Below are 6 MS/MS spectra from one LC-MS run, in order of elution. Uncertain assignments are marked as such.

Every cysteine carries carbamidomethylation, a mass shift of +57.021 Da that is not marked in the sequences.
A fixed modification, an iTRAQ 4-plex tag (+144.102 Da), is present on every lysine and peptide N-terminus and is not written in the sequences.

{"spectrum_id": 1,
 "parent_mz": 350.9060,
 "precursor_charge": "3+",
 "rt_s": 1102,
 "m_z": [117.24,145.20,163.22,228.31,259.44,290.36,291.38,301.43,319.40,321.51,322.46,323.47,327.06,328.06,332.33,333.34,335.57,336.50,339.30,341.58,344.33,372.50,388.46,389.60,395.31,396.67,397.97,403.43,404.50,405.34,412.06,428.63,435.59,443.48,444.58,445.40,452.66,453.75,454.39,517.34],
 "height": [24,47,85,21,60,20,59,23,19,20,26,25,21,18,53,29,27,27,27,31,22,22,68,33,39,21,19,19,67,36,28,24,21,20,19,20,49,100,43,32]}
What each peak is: no ion series assigned
Interpretation: unidentified
Measured neutral mass: 1049.696 Da

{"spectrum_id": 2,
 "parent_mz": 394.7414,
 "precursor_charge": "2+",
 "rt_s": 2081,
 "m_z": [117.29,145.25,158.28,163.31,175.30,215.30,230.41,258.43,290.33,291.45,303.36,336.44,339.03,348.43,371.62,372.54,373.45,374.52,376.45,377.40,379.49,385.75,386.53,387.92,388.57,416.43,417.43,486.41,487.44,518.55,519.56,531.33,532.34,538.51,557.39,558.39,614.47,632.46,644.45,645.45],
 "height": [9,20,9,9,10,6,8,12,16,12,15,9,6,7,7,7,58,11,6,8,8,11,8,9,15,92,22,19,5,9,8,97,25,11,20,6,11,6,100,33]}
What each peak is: no ion series assigned
Interpretation: unassigned
Measured neutral mass: 787.468 Da

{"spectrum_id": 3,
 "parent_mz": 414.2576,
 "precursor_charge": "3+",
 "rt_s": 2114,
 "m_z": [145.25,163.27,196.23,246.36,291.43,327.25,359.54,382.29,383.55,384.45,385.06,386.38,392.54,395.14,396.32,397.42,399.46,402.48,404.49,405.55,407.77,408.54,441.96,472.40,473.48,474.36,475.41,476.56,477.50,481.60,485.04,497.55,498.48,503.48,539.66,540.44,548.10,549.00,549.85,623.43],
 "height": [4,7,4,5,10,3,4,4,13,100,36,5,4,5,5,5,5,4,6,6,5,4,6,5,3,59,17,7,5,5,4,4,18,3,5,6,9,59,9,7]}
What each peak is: no ion series assigned
Interpretation: not identified
Measured neutral mass: 1239.751 Da

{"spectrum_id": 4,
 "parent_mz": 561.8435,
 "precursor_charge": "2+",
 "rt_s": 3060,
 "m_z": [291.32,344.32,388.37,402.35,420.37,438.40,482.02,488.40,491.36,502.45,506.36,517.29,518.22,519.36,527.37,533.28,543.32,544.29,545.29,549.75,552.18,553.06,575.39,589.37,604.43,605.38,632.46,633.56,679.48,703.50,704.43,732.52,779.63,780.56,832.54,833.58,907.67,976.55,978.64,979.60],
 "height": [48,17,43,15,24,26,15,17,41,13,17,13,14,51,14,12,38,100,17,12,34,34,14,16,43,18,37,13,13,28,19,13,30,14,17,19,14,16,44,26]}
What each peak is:
mz,ion
291.32,y1
344.32,b2
402.35,y2-H2O
420.37,y2
491.36,b3
502.45,y3-NH3
519.36,y3
604.43,b4
605.38,b4 isotope
632.46,y4
633.56,y4 isotope
703.50,b5
779.63,y5
780.56,y5 isotope
832.54,b6
907.67,y6
Interpretation: AQFLVEK
Chance of being right: 95%
Alternatives: none
Calculated mass: 1121.6688 Da
Precursor error: +3.2 ppm
Organism: Homo sapiens
Measured neutral mass: 1121.672 Da

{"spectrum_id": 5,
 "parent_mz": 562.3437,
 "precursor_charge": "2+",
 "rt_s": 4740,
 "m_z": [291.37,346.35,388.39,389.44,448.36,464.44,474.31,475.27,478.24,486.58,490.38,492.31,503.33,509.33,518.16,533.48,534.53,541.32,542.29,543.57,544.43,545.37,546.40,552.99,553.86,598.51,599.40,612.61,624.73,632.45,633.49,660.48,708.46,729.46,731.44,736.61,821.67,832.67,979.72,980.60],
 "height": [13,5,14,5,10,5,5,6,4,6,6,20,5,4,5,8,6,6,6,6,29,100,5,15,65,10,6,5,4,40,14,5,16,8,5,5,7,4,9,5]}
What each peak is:
mz,ion
291.37,y1
464.44,a3
474.31,b3-H2O
492.31,b3
632.45,y4
633.49,y4 isotope
731.44,y5
832.67,y6
Interpretation: FTVPMLK
Chance of being right: 70%
Alternatives: none
Measured neutral mass: 1122.673 Da

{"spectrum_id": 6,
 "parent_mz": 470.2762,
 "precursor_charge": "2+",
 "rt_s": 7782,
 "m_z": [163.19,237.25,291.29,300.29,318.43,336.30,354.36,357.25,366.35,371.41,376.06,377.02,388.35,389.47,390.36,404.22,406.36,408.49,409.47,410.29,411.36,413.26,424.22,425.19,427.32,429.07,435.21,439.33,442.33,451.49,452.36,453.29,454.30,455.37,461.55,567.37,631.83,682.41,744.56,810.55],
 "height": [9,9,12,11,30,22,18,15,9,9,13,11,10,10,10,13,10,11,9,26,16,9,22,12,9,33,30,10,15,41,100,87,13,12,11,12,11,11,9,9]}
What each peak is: no ion series assigned
Interpretation: unassigned
Measured neutral mass: 938.538 Da

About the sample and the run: The analysed material came from Homo sapiens. The sample: strain: HCT116; material: cells; health: colorectal cancer; itraq mix: metastatic clone (116, 117) vs non-metastatic parent clone (114, 115). Proteolysis: trypsin. Which instrument? LTQ Orbitrap Velos. Fragment tolerance: 0.5 m/z.